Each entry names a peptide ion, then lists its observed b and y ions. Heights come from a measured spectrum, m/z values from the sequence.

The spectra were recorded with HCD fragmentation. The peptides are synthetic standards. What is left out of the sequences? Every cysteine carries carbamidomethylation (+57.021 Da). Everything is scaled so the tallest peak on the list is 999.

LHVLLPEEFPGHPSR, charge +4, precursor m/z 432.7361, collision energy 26
384.853/999 y10+++
463.303/733 b4
576.387/661 b5
325.672/655 y6++
359.204/533 y3
650.337/513 y6
350.219/500 b3
576.775/357 y10++
399.206/236 y7++
251.150/184 b2
463.728/145 y8++
528.249/142 y9++
248.635/107 y4++
553.284/99 y5
797.405/80 y7
926.448/68 y8
496.263/52 y4
337.223/47 b6++
175.119/36 y1
1055.490/33 y9
802.482/29 b7
931.525/26 b8
180.106/25 y3++
277.146/23 y5++
401.745/10 b7++
266.473/9 y7+++

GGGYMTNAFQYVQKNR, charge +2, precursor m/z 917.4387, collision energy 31
1082.574/999 y8
935.506/739 y7
807.447/721 y6
1267.654/703 y10
545.315/696 y4
1368.702/681 y11
1153.611/640 y9
644.384/504 y5
417.257/422 y3
335.135/412 b4
289.162/360 y2
175.119/299 y1
684.855/273 y11++
1499.742/195 y12
750.375/178 y12++
466.175/127 b5
634.331/123 y10++
752.303/117 b8
567.223/105 b6
860.417/84 y14++
899.372/82 b9
172.072/74 b3
577.309/53 y9++
831.906/47 y13++
541.791/37 y8++

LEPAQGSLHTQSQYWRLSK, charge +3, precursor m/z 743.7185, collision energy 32
994.011/999 y17++
945.484/816 y16++
845.937/546 y14++
1296.670/333 y10
243.134/300 b2
909.966/286 y15++
1067.563/262 y8
1195.622/200 y9
717.368/192 y11++
147.113/139 y1
852.473/127 y6
648.838/124 y10++
689.409/103 y5
1433.728/98 y11
817.426/97 y13++
980.531/83 y7
773.910/75 y12++
503.330/62 y4

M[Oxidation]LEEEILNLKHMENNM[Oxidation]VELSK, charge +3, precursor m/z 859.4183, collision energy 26
1158.564/999 y19++
1094.043/659 y18++
261.127/558 b2
908.458/465 y15++
965.000/339 y16++
851.916/339 y14++
390.169/337 b3
1029.522/317 y17++
674.305/249 y11++
738.353/185 y12++
476.271/163 y4
1347.603/155 y11
648.255/155 b5
761.339/139 b6
234.145/126 y2
1215.106/119 y20++
519.212/91 b4
1210.544/89 y10
147.113/87 y1
347.229/77 y3
874.423/75 b7

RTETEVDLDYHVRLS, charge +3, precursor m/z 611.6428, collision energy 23
501.772/999 y8++
387.716/905 y6++
831.384/775 b7
1059.495/473 b9
488.246/446 b4
680.312/375 b11++
474.303/345 y4
559.285/341 y9++
617.289/296 b5
306.185/295 y5++
889.453/240 y7
375.235/201 y3
729.847/195 b12++
445.230/170 y7++
774.426/149 y6
716.357/139 b6
1222.559/116 b10
416.196/106 b7++
110.071/102 imm(H)
864.439/100 b14++
106.050/97 y1
944.468/73 b8
608.820/72 y10++
472.738/63 b8++
387.199/57 b3
807.897/47 b13++
1117.564/47 y9
219.134/41 y2
530.251/40 b9++

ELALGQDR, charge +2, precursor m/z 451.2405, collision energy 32
475.226/999 y4
659.347/601 y6
588.310/422 y5
243.134/163 b2
175.119/133 y1
314.171/77 b3
418.204/66 y3
294.659/54 y5++
290.146/43 y2
772.431/16 y7
330.177/6 y6++

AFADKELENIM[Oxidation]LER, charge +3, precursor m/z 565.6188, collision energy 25
738.872/999 y12++
564.281/419 y4
219.113/341 b2
417.246/186 y3
703.353/142 y11++
791.408/117 y6
1018.484/111 b9
339.186/96 y5++
677.365/91 y5
812.406/77 y13++
904.441/72 b8
645.840/63 y10++
304.162/63 y2
175.119/54 y1
509.746/53 b9++
920.451/45 y7
775.398/43 b7
662.314/39 b6
290.150/39 b3
396.208/36 y6++
282.644/35 y4++
566.288/34 b10++
1033.535/30 y8
1162.577/24 y9
452.724/18 b8++
1131.568/12 b10
405.177/11 b4
639.805/11 b11++
533.272/10 b5
460.729/7 y7++
388.203/6 b7++
517.271/5 y8++
696.347/2 b12++
209.126/2 y3++
331.661/2 b6++
1278.604/2 b11